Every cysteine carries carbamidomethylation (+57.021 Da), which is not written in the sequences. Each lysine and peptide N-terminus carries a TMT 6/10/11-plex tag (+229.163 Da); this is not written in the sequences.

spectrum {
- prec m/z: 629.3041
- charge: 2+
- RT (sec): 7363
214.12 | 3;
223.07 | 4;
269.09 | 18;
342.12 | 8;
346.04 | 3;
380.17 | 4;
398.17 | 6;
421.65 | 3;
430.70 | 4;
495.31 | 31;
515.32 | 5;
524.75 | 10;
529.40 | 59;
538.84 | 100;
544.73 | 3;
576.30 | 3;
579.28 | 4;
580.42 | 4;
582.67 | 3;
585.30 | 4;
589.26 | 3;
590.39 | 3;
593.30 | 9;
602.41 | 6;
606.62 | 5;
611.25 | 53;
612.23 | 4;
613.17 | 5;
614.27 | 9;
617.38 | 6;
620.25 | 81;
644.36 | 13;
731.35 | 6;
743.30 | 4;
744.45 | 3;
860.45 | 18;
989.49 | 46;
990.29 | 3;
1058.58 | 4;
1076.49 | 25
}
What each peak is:
- y_2, 269.09
- y_5, 614.27
- y_6, 743.30
- b_3, 515.32
- b_4, 644.36
- b_5, 731.35
- b_6, 860.45
- b_7, 989.49
- b_8, 1076.49
- y_3-H2O, 380.17
- b_8-H2O, 1058.58
- parent-H2O++, 620.25
Peptide matches:
1) VSVESEESY, high, 99%
Elemental formula: C51[13C]4H85N10[15N]O22; Calculated mass: 1256.5975 Da; Precursor error: -3.1 ppm; From protein: Sulfite oxidase, mitochondrial (Suox, Q07116); Organism: Rattus norvegicus; Neutral mass: 1256.594 Da; Cleavage: one end was not made by the enzyme; Residues the ladder does not order: V1-V3

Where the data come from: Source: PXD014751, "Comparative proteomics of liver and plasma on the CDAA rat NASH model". Origin (species): Rattus norvegicus. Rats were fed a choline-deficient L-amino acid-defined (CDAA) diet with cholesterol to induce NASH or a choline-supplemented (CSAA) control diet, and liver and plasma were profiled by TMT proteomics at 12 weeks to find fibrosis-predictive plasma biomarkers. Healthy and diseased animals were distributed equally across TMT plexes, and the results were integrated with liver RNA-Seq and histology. Sample details: strain: Han Wistar (RjHan:WI); time: 12 weeks on diet; diet: CDAA and CSAA animals mixed in one TMT plex. Protease used: trypsin. Spectra were recorded on Orbitrap Fusion Lumos using CID fragmentation. Fragment masses are of low resolution, good to about 0.5 m/z.